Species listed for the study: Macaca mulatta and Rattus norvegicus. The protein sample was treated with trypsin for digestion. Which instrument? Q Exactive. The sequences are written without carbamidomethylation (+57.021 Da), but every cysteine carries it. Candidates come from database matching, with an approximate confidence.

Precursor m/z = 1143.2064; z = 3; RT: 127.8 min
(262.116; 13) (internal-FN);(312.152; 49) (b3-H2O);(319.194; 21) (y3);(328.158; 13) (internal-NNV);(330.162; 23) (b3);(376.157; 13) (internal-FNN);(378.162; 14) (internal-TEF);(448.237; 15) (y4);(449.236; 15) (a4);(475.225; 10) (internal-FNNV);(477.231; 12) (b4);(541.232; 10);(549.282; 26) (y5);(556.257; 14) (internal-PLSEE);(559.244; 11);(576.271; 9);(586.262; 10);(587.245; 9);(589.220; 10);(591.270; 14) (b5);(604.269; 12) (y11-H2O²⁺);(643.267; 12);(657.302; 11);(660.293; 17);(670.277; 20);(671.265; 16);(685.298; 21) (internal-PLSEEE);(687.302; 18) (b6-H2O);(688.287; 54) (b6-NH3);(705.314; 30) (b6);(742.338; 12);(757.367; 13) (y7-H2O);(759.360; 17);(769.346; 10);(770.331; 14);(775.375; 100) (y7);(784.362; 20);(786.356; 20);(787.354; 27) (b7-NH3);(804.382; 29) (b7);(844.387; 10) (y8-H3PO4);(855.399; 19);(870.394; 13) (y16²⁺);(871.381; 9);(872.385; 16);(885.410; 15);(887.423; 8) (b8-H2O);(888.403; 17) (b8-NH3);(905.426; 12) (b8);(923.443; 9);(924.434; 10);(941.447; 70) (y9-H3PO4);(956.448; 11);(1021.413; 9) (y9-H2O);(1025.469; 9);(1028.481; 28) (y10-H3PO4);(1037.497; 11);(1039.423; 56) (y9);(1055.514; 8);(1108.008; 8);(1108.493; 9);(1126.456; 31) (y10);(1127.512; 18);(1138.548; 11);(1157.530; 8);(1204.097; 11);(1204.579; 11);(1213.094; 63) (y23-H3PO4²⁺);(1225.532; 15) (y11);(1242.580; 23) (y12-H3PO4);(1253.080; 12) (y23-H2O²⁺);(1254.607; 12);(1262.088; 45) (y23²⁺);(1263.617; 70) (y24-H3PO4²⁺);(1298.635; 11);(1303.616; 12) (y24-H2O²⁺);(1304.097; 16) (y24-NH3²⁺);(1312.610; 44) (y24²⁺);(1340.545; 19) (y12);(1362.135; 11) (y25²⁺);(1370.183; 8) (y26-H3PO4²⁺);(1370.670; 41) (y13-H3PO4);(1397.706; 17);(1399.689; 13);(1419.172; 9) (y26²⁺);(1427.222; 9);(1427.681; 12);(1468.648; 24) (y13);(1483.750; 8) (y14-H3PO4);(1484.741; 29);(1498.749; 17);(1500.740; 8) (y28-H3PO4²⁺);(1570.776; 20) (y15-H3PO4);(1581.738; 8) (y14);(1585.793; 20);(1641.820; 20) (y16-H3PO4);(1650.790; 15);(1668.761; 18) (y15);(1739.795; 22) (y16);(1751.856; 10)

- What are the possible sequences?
  VTEFNNVTPLSEEEVASIKDVSPS[Phospho]PETETAK (confidence 0.99)

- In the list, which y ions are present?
  y3, y4, y5, y7, y9, y10, y11, y12, y13, y14, y15, y16, y23, y24, y25 and y26.

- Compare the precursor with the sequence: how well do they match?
  Since the calculated m/z is 1143.2062, the error works out to +0.2 ppm.

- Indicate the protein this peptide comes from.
  Microtubule-associated protein 4 (Map4, Q5M7W5, Rattus norvegicus), residues 499 to 529.